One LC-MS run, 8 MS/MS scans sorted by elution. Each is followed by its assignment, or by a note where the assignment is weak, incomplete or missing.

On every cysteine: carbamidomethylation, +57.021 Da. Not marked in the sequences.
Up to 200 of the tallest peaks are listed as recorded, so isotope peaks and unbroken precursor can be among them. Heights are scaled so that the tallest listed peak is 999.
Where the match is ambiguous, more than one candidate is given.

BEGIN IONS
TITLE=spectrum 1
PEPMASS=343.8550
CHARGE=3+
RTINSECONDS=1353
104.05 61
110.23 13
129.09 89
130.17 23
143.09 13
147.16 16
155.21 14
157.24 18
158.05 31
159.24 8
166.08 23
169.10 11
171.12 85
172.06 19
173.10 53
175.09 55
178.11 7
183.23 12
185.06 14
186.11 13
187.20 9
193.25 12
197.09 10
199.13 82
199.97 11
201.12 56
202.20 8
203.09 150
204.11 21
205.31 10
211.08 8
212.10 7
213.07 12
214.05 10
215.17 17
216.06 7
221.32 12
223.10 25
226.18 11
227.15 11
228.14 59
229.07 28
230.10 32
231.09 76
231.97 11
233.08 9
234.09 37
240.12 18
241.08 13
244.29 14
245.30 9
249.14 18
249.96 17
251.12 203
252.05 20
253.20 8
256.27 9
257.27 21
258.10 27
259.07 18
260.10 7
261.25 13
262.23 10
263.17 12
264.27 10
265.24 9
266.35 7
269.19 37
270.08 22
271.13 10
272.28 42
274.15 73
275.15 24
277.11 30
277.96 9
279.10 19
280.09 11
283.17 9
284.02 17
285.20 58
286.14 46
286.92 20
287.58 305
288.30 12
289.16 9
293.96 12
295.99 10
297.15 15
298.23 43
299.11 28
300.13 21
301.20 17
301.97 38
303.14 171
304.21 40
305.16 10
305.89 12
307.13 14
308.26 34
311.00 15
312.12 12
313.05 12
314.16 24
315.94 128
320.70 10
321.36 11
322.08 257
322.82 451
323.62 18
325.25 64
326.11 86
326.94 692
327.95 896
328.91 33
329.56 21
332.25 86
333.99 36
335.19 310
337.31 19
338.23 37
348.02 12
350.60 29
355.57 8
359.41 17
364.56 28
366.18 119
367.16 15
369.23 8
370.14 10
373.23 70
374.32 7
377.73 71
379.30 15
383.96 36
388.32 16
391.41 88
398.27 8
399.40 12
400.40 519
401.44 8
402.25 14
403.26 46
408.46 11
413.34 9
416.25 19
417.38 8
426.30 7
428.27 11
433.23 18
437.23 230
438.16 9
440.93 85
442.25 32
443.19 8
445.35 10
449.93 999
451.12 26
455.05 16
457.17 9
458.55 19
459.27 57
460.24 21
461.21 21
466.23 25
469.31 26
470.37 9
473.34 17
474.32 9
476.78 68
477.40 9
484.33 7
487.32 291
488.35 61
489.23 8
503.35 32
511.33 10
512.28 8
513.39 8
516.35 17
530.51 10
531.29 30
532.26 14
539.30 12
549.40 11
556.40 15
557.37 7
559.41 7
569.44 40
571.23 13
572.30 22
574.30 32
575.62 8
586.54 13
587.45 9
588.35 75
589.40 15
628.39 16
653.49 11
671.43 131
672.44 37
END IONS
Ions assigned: y1 = 175.09 | a2 = 203.09 | b2 = 231.09 | y5^2 = 287.58 | y2 = 303.14 | y7-H2O^2 = 391.41 | y7^2 = 400.40 | y8-H2O^2 = 440.93 | y8^2 = 449.93 | y4 = 459.27 | y4 isotope = 460.24 | y5 = 574.30 | y6 = 671.43 | y6 isotope = 672.44
Candidate: MVKPDGVQR
Assignment confidence: 0.99
Alternative assignments: none
Modifications: none | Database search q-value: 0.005 | Protein's organism: Thermaerobacillus caldiproteolyticus | Stretches of unproven order: G6-V7

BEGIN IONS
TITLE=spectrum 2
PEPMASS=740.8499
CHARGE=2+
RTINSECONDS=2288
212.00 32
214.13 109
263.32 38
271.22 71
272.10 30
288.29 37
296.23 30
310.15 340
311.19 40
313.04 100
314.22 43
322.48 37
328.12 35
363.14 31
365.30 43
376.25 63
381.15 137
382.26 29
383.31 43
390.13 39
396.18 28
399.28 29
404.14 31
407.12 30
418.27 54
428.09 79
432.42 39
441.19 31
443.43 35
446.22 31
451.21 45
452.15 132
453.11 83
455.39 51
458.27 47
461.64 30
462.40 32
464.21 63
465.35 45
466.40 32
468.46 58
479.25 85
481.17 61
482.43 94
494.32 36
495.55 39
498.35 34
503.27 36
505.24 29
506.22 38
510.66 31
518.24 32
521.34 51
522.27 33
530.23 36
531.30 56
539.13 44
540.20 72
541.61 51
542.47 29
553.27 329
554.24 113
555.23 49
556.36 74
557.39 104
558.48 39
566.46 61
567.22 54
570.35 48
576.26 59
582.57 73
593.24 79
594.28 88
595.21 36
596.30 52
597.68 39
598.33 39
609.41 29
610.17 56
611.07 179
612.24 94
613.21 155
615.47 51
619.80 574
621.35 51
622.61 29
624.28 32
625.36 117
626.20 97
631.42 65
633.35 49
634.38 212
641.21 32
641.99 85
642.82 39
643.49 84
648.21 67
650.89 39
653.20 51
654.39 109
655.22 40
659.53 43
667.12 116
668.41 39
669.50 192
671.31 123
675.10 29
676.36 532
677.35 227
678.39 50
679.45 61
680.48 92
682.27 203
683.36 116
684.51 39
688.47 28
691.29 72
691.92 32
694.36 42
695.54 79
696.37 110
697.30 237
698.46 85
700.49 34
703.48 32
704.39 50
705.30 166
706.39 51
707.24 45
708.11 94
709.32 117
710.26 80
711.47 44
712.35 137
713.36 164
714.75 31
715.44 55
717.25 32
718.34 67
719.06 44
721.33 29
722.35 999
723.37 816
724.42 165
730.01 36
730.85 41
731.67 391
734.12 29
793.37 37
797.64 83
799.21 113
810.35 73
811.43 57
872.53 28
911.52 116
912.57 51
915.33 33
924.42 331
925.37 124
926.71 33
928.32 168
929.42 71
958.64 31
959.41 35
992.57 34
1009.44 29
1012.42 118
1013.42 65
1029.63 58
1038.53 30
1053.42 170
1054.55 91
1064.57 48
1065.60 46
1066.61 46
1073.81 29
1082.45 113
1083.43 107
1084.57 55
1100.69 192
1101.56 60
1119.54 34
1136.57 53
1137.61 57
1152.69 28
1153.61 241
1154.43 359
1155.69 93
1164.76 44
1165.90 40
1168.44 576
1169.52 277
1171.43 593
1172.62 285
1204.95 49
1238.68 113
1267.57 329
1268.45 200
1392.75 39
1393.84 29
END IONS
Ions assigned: b2 = 214.13 | y2 = 310.15 | b3 = 313.04 | y3-H2O = 363.14 | y3 = 381.15 | y3 isotope = 382.26 | b4 = 428.09 | y4 = 452.15 | b5-NH3 = 540.20 | y5 = 553.27 | y5 isotope = 554.24 | y11^2 = 634.38 | b6-H2O = 653.20 | b6 = 671.31 | y6 = 682.27 | y6 isotope = 683.36 | precursor-H2O^2 = 731.67 | y7-NH3 = 793.37 | b7 = 799.21 | y7 = 810.35 | y8 = 924.42 | y8 isotope = 925.37 | b8 = 928.32 | b8 isotope = 929.42 | b9-NH3 = 1012.42 | b9-NH3 isotope = 1013.42 | y9 = 1053.42 | y9 isotope = 1054.55 | b10-H2O = 1082.45 | b11-NH3 = 1154.43 | y10 = 1168.44 | y10 isotope = 1169.52 | b11 = 1171.43 | b11 isotope = 1172.62 | y11 = 1267.57 | y11 isotope = 1268.45
Candidate: VNVDENQETAAKY
Assignment confidence: 0.99
Alternative assignments: none
Modifications: none | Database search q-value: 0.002 | Protein's organism: Thermaerobacillus caldiproteolyticus | Stretches of unproven order: V1-N2, K12-Y13

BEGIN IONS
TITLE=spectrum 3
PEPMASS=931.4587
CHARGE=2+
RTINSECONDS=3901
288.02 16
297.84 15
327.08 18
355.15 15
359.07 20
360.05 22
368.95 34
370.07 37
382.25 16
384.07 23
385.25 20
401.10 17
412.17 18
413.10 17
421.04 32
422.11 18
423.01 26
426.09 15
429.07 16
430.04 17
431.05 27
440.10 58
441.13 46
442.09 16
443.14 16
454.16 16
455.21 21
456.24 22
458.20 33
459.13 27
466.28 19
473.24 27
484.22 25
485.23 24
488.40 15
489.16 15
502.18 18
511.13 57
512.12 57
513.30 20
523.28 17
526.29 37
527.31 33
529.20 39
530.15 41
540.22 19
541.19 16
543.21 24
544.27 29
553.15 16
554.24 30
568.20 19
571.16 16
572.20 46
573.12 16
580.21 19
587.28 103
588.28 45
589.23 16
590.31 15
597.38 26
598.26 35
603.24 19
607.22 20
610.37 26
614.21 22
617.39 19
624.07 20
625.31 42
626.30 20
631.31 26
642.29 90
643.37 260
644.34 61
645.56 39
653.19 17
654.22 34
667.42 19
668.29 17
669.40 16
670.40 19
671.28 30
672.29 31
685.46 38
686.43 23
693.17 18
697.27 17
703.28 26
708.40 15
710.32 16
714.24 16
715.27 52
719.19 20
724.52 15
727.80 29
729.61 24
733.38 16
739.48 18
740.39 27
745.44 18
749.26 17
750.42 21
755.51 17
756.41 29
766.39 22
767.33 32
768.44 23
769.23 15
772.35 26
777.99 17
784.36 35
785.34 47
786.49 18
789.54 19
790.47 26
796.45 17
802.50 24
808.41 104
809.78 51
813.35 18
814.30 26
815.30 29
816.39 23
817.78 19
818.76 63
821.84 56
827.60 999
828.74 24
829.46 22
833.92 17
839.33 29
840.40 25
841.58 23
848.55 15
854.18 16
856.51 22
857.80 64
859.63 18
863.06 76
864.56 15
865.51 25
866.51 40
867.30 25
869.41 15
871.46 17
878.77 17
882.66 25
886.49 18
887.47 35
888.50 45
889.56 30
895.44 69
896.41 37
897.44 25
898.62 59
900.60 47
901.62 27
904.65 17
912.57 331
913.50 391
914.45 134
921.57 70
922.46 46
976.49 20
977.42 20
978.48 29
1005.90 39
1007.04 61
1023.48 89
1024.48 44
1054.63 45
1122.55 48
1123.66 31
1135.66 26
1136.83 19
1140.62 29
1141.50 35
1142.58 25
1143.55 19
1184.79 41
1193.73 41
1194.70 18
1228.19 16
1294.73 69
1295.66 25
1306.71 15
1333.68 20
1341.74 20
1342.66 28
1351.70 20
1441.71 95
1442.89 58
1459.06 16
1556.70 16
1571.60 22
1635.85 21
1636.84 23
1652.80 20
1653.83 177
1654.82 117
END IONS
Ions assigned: y5 = 610.37 | b7 = 740.39 | y7 = 808.41 | y15^2 = 827.60 | b8 = 839.33 | y9 = 1023.48 | y9 isotope = 1024.48 | y10 = 1122.55 | y10 isotope = 1123.66 | y12 = 1294.73 | y12 isotope = 1295.66 | b13-H2O = 1333.68 | y13 = 1441.71 | y13 isotope = 1442.89 | y15-H2O = 1635.85 | y15 = 1653.83 | y15 isotope = 1654.82
Candidate: HAPN(+0.98)FTAVTNPTVNSYK
Assignment confidence: 0.98
Alternative assignments: none
Modifications: deamidation on N4 | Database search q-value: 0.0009 | Protein's organism: Thermaerobacillus caldiproteolyticus | Stretches of unproven order: H1-A2, P3-N4, T6-A7, T9-N10, P11-T12, V13-K17

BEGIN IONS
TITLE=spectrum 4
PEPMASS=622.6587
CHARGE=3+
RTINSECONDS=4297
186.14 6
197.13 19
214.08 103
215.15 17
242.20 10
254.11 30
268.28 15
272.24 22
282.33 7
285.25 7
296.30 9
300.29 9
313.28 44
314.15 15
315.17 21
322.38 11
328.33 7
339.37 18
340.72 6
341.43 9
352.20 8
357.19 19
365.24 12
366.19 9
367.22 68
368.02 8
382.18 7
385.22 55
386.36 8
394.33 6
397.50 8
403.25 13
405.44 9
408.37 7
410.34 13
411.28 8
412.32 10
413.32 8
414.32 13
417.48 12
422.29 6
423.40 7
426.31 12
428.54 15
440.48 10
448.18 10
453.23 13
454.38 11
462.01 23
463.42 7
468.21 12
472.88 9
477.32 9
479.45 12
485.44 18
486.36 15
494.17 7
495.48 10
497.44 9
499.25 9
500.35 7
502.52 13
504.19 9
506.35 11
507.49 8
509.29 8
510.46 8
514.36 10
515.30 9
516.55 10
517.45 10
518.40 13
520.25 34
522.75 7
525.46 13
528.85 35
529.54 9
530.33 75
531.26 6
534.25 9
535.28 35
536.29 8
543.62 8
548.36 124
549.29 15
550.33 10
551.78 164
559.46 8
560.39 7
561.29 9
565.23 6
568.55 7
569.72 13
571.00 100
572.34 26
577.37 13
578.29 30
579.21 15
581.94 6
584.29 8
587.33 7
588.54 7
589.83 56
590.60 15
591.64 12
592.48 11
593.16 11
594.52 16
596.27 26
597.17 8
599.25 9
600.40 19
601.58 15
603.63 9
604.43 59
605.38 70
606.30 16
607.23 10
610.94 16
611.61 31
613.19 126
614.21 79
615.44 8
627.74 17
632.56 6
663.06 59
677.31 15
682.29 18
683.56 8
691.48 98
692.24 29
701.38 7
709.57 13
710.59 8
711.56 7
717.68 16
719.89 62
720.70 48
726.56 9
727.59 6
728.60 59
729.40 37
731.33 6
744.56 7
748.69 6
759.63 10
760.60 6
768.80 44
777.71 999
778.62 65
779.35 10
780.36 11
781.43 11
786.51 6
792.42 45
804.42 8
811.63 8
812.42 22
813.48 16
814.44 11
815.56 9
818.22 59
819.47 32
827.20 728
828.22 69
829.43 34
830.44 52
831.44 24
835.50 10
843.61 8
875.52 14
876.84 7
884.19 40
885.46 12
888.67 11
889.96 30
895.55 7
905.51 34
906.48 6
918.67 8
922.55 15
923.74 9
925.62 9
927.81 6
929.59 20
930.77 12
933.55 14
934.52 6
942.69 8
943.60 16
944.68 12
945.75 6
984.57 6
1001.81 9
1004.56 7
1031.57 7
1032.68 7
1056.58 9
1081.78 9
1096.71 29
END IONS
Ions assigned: b2 = 214.08 | b3 = 313.28 | y11^2 = 535.28 | y18^3 = 551.78 | y12^2 = 571.00 | b7-NH3 = 596.27 | b7-NH3 isotope = 597.17 | b7 = 613.19 | y14^2 = 663.06 | y15^2 = 691.48 | y16^2 = 719.89 | y17^2 = 777.71 | y18^2 = 827.20 | y19^2 = 884.19
Candidate: VNVN(+0.98)GGAIAFGHPLGASGAR
Assignment confidence: 0.98
Alternative assignments: none
Modifications: deamidation on N4 | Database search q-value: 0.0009 | Protein's organism: Thermaerobacillus caldiproteolyticus | Stretches of unproven order: F10-R20

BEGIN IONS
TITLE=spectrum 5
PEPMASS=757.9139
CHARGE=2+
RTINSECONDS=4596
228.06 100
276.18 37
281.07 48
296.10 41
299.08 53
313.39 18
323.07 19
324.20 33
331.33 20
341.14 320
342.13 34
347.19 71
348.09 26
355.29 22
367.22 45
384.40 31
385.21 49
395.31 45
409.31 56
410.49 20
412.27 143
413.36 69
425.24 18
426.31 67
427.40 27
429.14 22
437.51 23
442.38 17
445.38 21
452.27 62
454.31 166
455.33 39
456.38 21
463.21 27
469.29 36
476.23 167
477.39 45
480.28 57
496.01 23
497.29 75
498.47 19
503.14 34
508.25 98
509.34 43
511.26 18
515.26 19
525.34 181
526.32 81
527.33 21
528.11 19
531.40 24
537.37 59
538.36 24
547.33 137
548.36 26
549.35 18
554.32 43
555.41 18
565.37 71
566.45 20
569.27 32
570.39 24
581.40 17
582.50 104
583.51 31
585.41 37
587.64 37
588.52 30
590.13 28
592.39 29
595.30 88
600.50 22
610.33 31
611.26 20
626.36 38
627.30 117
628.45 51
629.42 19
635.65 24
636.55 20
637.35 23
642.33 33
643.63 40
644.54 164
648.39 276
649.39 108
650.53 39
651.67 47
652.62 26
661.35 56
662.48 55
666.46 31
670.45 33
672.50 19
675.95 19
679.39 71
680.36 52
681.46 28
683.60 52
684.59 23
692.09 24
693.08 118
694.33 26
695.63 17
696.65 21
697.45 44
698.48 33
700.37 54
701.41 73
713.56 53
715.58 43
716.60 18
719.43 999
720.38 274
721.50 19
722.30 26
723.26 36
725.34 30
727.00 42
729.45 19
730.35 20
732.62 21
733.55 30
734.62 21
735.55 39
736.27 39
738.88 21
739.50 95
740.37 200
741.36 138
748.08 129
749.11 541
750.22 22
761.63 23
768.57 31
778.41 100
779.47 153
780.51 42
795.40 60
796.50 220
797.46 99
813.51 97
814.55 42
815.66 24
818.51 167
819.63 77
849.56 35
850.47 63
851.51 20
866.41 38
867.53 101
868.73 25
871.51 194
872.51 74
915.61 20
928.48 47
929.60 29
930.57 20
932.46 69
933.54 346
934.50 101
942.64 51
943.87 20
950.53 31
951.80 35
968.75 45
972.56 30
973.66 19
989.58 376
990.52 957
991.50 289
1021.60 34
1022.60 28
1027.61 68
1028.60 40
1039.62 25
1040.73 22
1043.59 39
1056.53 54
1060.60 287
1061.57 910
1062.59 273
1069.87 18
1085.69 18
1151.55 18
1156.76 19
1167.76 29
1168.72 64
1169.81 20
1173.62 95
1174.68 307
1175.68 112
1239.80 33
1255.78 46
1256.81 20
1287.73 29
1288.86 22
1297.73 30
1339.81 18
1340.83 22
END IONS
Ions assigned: b2 = 228.06 | y2 = 276.18 | b3-NH3 = 324.20 | b3 = 341.14 | y3 = 347.19 | a4 = 426.31 | b4 = 454.31 | b4 isotope = 455.33 | y4 = 476.23 | y4 isotope = 477.39 | b5-NH3 = 508.25 | b5-NH3 isotope = 509.34 | b5 = 525.34 | b5 isotope = 526.32 | y5 = 547.33 | y5 isotope = 548.36 | b6-NH3 = 565.37 | b6-NH3 isotope = 566.45 | b6 = 582.50 | b6 isotope = 583.51 | y13^2 = 644.54 | y6 = 648.39 | y6 isotope = 649.39 | b7-H2O = 679.39 | b7 = 697.45 | y7 = 719.43 | y7 isotope = 720.38 | precursor-H2O^2 = 749.11 | b8-H2O = 778.41 | b8-NH3 = 779.47 | b8-NH3 isotope = 780.51 | b8 = 796.50 | b8 isotope = 797.46 | y8 = 818.51 | y8 isotope = 819.63 | b9-H2O = 849.56 | b9-NH3 = 850.47 | b9-NH3 isotope = 851.51 | b9 = 867.53 | b9 isotope = 868.73 | y9 = 933.54 | y9 isotope = 934.50 | b10-H2O = 950.53 | y10-H2O = 972.56 | y10-H2O isotope = 973.66 | y10 = 990.52 | y10 isotope = 991.50 | b11-H2O = 1021.60 | b11 = 1039.62 | y11-H2O = 1043.59 | y11 = 1061.57 | y11 isotope = 1062.59 | b12 = 1168.72 | b12 isotope = 1169.81 | y12 = 1174.68 | y12 isotope = 1175.68 | b13 = 1239.80 | y13 = 1287.73 | y13 isotope = 1288.86 | b14 = 1340.83
Candidate: LNIIAGN(+0.98)VATAEATR
Assignment confidence: 0.95
Alternative assignments: none
Modifications: deamidation on N7 | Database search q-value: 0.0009 | Protein's organism: Thermaerobacillus caldiproteolyticus | Stretches of unproven order: L1-N2

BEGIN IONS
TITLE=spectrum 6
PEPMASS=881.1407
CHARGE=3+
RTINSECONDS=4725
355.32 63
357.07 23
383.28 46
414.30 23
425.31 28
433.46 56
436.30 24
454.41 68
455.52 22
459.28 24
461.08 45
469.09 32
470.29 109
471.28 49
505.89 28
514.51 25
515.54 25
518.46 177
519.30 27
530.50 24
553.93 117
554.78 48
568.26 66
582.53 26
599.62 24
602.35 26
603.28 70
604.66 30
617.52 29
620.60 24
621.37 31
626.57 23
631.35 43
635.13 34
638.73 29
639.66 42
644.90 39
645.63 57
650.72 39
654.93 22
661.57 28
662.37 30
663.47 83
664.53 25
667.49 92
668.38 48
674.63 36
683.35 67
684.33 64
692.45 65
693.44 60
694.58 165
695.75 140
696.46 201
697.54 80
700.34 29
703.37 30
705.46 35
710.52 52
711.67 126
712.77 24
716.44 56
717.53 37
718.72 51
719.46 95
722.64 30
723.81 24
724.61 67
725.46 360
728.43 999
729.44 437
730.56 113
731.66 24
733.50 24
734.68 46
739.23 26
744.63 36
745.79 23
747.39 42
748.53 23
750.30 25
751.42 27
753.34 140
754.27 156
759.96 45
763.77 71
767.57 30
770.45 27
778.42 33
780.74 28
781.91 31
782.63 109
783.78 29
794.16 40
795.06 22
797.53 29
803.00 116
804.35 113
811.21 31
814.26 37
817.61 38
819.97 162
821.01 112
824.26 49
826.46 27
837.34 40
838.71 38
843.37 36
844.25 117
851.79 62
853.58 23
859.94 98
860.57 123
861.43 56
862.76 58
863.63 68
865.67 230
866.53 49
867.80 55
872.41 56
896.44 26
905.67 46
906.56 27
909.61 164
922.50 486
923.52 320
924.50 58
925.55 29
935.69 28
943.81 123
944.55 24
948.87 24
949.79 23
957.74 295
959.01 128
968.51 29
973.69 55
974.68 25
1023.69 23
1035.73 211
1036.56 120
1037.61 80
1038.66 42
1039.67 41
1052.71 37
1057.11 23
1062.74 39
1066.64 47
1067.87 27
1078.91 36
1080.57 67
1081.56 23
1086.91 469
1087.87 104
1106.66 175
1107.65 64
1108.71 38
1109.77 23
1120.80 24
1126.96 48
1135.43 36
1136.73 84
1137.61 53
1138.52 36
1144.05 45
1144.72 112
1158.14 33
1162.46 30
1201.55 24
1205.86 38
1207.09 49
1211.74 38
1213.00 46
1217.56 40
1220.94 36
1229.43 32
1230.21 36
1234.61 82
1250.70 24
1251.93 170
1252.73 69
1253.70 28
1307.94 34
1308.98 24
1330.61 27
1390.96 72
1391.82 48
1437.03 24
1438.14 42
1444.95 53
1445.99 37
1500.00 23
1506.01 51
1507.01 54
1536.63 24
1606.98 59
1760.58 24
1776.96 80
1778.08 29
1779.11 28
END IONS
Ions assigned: b4 = 355.32 | b5 = 470.29 | y6 = 518.46 | y6 isotope = 519.30 | y12^2 = 553.93 | y7 = 631.35 | y15^2 = 667.49 | b7 = 696.46 | b7 isotope = 697.54 | y8 = 728.43 | y8 isotope = 729.44 | y17^2 = 753.34 | y18^2 = 803.00 | b17^2 = 804.35 | y26^3 = 819.97 | y19^2 = 859.94 | y9 = 865.67 | y9 isotope = 866.53 | y20^2 = 909.61 | y10 = 922.50 | b20^2 = 957.74 | y11 = 1035.73 | y11 isotope = 1036.56 | y23^2 = 1086.91 | y12 = 1106.66 | y12 isotope = 1107.65 | b11 = 1136.73 | b11 isotope = 1137.61 | y13 = 1205.86 | b27^2 or b12-NH3 = 1234.61 | b12 = 1251.93 | b12 isotope = 1252.73 | b17 = 1606.98 | b19 = 1776.96 | b19 isotope = 1778.08
Candidate: IAGLDPEKVNVN(+0.98)GGAVALGHPIGASGAR
Assignment confidence: 0.98
Alternative assignments: none
Modifications: deamidation on N12 | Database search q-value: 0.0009 | Protein's organism: Thermaerobacillus caldiproteolyticus | Stretches of unproven order: I1-A2, G3-L4, P6-E7, G14-A15, G23-R28

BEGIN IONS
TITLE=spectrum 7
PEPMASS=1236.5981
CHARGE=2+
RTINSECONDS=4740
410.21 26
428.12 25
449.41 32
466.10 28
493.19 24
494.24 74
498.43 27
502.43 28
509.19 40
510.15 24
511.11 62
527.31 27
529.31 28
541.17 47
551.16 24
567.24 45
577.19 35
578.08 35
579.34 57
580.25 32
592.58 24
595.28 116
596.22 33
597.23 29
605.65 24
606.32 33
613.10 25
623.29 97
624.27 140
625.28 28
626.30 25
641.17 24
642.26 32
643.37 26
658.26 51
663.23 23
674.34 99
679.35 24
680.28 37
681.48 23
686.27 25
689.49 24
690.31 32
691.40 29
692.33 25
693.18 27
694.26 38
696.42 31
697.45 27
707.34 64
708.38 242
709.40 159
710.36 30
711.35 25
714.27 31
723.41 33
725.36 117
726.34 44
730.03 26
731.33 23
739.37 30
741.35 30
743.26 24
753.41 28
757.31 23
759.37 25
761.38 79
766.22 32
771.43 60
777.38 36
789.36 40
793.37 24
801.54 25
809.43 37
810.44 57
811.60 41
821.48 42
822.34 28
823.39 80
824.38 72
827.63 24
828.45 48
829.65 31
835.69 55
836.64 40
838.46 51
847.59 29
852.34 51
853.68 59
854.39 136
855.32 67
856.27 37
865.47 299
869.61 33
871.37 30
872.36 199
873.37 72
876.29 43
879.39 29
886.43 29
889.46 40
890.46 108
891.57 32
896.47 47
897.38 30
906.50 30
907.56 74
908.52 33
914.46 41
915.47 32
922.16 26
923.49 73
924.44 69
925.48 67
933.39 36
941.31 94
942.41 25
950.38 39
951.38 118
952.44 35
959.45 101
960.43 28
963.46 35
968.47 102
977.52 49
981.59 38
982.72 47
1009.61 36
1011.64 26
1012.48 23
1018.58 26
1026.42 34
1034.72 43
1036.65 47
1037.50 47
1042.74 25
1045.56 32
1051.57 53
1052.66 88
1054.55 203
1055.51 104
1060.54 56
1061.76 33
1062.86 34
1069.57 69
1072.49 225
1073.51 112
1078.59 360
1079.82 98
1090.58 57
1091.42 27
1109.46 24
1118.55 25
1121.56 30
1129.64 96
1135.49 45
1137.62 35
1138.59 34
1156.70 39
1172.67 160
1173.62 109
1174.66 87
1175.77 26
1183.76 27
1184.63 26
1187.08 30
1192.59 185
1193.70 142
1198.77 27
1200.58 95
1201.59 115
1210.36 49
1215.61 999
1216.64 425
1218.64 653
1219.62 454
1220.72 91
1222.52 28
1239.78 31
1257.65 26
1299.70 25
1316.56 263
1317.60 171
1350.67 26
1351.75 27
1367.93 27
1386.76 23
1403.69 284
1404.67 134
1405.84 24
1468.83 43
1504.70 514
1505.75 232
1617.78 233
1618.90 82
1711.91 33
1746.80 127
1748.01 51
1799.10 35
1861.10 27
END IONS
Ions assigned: b4-NH3 = 410.21 | b6-H2O = 595.28 | y6 = 674.34 | b7-H2O = 708.38 | y7 = 761.38 | b8-NH3 = 838.46 | b9-NH3 = 951.38 | b9-NH3 isotope = 952.44 | b9 = 968.47 | b10-H2O = 1051.57 | b10-NH3 = 1052.66 | b10 = 1069.57 | y10 = 1118.55 | y11 = 1215.61 | y11 isotope = 1216.64 | b12 = 1257.65 | y12 = 1316.56 | y12 isotope = 1317.60 | y13 = 1403.69 | y13 isotope = 1404.67 | b14 = 1468.83 | y14 = 1504.70 | y14 isotope = 1505.75 | y15 = 1617.78 | y15 isotope = 1618.90 | b16 = 1711.91 | y16 = 1746.80
Candidate: VVNNGELEITSTPNQDSPLMEGK
Assignment confidence: 0.90
Alternative assignments: none
Modifications: none | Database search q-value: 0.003 | Protein's organism: Thermaerobacillus caldiproteolyticus | Stretches of unproven order: V1-L7, Q15-D16, P18-K23

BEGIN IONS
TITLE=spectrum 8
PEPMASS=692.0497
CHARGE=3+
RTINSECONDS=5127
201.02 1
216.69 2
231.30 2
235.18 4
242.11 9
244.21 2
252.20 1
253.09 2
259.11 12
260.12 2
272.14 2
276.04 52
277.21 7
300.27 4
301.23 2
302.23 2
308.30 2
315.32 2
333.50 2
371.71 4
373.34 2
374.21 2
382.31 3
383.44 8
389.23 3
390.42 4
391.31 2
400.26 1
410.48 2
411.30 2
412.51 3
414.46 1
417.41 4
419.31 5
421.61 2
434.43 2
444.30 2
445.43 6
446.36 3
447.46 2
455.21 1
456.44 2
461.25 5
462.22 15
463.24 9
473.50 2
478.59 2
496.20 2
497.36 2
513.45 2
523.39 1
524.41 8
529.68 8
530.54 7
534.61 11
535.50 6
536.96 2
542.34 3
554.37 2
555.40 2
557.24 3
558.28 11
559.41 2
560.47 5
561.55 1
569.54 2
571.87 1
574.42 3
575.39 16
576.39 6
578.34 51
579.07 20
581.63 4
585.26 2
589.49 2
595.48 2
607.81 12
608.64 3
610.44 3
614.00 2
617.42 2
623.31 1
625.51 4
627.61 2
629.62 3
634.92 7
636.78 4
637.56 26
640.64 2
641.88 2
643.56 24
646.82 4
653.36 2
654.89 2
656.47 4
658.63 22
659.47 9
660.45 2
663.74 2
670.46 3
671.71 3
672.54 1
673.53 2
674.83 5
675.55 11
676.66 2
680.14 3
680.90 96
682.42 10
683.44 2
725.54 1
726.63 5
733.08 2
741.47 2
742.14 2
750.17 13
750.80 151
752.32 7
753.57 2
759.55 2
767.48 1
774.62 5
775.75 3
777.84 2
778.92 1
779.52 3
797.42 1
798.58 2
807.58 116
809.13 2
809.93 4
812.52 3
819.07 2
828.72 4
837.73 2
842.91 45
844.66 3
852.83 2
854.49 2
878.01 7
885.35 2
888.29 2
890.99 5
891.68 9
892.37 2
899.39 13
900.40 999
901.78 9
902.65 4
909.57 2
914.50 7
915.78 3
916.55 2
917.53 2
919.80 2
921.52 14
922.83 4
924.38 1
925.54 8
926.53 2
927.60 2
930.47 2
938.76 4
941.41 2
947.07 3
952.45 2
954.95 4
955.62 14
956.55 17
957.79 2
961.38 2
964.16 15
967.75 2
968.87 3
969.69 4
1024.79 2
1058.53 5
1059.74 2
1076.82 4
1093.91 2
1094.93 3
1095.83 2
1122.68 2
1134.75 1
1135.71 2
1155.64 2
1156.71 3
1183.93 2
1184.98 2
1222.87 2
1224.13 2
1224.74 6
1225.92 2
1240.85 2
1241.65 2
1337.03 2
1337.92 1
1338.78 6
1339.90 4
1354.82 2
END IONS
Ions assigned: no assignments
Candidate: not identified

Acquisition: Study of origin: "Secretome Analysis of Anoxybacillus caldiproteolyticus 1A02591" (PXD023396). The sample was taken from Thermaerobacillus caldiproteolyticus. Secreted proteases of a thermophilic deep-sea hydrothermal vent bacterium were surveyed to understand its role in organic nitrogen degradation. The strain was grown in casein medium and the culture supernatant proteome was analysed in a single run. Sample details: strain: 1A02591; material: culture supernatant (secretome); medium: casein medium (0.3% casein, 0.2% yeast extract, artificial seawater, pH 7.5); time: 12 h growth at 55°C; extract: TCA/acetone precipitated proteins, trypsin digest; genome: JAEILW000000000. Digestion was done with trypsin. Instrument: LTQ Orbitrap Elite (fragmentation by CID). Expect fragment mass errors of up to 0.5 m/z.